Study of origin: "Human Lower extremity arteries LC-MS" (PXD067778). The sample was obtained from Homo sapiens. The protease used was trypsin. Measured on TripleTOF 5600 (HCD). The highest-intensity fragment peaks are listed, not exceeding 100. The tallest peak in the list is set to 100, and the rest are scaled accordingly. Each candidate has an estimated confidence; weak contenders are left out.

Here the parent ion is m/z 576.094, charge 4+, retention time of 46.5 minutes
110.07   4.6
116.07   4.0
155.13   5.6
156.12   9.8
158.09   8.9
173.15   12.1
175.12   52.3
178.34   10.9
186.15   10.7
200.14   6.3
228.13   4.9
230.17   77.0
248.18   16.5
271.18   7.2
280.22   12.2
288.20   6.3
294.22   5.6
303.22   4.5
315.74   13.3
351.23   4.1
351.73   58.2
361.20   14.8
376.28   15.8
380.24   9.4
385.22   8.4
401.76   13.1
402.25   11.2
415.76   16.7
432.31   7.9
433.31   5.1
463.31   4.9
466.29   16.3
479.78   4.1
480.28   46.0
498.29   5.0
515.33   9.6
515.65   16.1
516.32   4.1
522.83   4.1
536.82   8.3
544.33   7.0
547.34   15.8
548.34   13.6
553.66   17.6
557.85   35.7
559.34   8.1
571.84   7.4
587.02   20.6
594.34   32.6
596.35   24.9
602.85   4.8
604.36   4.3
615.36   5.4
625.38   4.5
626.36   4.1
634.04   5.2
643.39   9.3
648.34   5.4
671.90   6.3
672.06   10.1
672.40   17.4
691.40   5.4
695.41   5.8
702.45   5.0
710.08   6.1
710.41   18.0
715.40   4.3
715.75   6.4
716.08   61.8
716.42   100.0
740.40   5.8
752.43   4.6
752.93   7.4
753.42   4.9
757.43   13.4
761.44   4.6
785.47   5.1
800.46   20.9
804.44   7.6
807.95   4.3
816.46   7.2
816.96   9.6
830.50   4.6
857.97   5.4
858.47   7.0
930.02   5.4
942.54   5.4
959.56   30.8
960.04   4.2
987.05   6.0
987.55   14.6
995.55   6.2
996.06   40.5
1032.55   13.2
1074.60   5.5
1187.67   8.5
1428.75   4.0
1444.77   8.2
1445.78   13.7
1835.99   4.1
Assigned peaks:
175.12: y1
288.20: y2
515.33: y4
643.39: y5
757.43: y6
557.85: y7²⁺
615.36: y8²⁺
671.90: y9²⁺
800.46: y12²⁺
857.97: y13²⁺
294.22: b1²⁺
702.45: b2
351.73: b2²⁺
380.24: b3²⁺
415.76: b4²⁺
959.56: b5
480.28: b5²⁺
536.82: b6²⁺
1187.67: b7
594.34: b7²⁺
515.65: b8³⁺
553.66: b9³⁺
596.35: b10³⁺
634.04: b11³⁺
672.06: b12³⁺
158.09: y1-NH3
271.18: y2-NH3
385.22: y3-NH3
626.36: y5-NH3
740.40: y6-NH3
571.84: precursor-NH3⁴⁺
230.17: whole tag
672.40: b12³⁺ 13C
858.47: y13²⁺ 13C
Leading candidate: [TMT6plex]-K[TMT6plex]DGAEIDK[TMT6plex]NQINIR
Estimated confidence: 99%
Elemental formula: C91[13C]12H176N25[15N]3O30
Calculated monoisotopic mass: 2300.3421 Da
Share of listed intensity explained: 46%
Bonds covered: 13 of 13
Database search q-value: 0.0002
Protein match: Myosin-binding protein C, slow-type (MYBPC1, Q00872)
Position in protein: 875-888
Taxon: Homo sapiens
Order not shown by the fragments: none